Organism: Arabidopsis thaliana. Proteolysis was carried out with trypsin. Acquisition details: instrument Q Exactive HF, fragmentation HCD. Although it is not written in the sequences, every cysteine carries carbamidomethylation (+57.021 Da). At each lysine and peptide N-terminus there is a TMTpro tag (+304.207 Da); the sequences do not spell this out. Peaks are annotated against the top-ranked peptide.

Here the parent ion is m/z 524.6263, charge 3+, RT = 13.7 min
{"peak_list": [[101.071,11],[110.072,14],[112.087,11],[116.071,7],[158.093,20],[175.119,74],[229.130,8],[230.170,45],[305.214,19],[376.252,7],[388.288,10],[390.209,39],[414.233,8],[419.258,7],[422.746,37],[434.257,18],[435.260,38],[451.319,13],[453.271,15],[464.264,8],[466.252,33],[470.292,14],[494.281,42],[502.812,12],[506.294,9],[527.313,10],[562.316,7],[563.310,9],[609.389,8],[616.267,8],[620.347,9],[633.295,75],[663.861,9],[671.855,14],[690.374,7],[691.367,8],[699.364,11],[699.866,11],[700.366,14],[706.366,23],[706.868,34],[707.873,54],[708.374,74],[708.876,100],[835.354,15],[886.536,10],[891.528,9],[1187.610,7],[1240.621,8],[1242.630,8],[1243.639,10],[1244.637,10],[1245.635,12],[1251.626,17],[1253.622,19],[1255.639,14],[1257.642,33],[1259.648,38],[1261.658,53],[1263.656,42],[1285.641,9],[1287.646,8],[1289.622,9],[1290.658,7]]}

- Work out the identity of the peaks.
  175.119 [y1], 390.209 [y4], 633.295 [y6], 835.354 [y8], 470.292 [b3++], 527.313 [b4++], 620.347 [b6++], 663.861 [b7++], 158.093 [y1-NH3], 229.130 [y2-NH3], 616.267 [y6-NH3], 690.374 [b8-H2O++], 112.087 [imm R-NH3], 305.214 [tag ion]

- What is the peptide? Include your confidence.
  KSDNEGSAR - almost certain, 99%